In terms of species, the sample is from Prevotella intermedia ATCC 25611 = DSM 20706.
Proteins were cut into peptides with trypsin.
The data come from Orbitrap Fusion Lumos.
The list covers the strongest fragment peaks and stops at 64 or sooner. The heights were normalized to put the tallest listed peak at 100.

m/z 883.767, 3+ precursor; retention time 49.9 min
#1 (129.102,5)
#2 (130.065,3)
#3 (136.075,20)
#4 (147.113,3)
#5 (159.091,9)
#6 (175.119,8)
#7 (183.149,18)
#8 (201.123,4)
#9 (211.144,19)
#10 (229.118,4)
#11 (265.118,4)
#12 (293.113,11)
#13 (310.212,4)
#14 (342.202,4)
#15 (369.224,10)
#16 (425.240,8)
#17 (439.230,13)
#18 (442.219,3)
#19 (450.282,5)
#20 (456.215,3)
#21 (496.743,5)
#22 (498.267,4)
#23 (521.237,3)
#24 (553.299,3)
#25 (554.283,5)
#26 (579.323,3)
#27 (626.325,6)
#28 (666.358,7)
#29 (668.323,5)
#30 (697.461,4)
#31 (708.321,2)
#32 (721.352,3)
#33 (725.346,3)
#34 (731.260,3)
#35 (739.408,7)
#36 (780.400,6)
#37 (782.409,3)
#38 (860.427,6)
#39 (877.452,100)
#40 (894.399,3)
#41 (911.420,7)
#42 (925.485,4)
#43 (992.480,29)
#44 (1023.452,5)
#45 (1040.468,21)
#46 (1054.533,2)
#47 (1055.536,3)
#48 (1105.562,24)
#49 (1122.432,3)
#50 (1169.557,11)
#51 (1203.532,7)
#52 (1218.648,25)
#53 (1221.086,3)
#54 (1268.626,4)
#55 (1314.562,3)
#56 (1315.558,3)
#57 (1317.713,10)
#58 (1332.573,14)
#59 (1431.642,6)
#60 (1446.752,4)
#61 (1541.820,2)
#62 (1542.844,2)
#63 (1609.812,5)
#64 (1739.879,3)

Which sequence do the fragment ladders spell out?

The 3+ precursor at m/z 883.767 corresponds to a neutral mass of 2648.279 Da.

Start at 19.018 (water plus a proton) and follow the y series from the C-terminus:
y1 175.119: +156.101 = R
y3 450.282: +275.163 = a gap that fits F + K (order open)
y4 579.323: +129.041 = E
y5 666.358: +87.035 = S
y6 780.400: +114.042 = N
y7 877.452: +97.052 = P
y8 992.480: +115.028 = D
y9 1105.562: +113.082 = L/I
y10 1218.648: +113.086 = L/I
y11 1317.713: +99.065 = V
y12 1446.752: +129.039 = E
y13 1609.812: +163.060 = Y
From: last y ion; to: whole peptide (MH+); difference: 1039.47 = a stretch of undetermined residues

b ions read from the N-terminal end; the starting point is a proton (1.007):
b2 211.144: +210.137 = a gap that fits L/I + P (order open)
b3 310.212: +99.068 = V
b4 425.240: +115.028 = D
b5 554.283: +129.043 = E
b6 668.323: +114.040 = N
b7 725.346: +57.023 = G
b8 911.420: +186.074 = W
b9 1040.468: +129.048 = E
b10 1203.532: +163.064 = Y
b11 1332.573: +129.041 = E
b12 1431.642: +99.069 = V

Reading, N- to C-terminus: {210.137}VDENGWEYEVLLDPNSE{275.163}R (unresolved stretches are given as masses). L stands for leucine or isoleucine, which have the same mass.

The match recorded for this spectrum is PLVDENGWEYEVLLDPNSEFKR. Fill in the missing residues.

PL weighs 210.137, for the gap of 210.137.
FK weighs 275.163, for the gap of 275.163.
Calculated mass 2648.276 Da; observed 2648.279 Da.

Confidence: high
Annotated peaks:
* 175.119 = y1
* 450.282 = y3
* 579.323 = y4
* 666.358 = y5
* 780.400 = y6
* 877.452 = y7
* 439.230 = y7^2
* 992.480 = y8
* 496.743 = y8^2
* 1105.562 = y9
* 1218.648 = y10
* 1317.713 = y11
* 1446.752 = y12
* 1609.812 = y13
* 211.144 = b2
* 310.212 = b3
* 425.240 = b4
* 554.283 = b5
* 668.323 = b6
* 725.346 = b7
* 911.420 = b8
* 1040.468 = b9
* 1203.532 = b10
* 1332.573 = b11
* 1431.642 = b12
* 860.427 = y7-17
* 708.321 = b7-17
* 894.399 = b8-17
* 1314.562 = b11-18
* 1315.558 = b11-17
* 183.149 = a2
* 201.123 = EV-28 internal
* 229.118 = EV internal
* 265.118 = EY-28 internal
* 293.113 = EY internal
* 342.202 = EVL internal
* 136.075 = imm Y
* 159.091 = imm W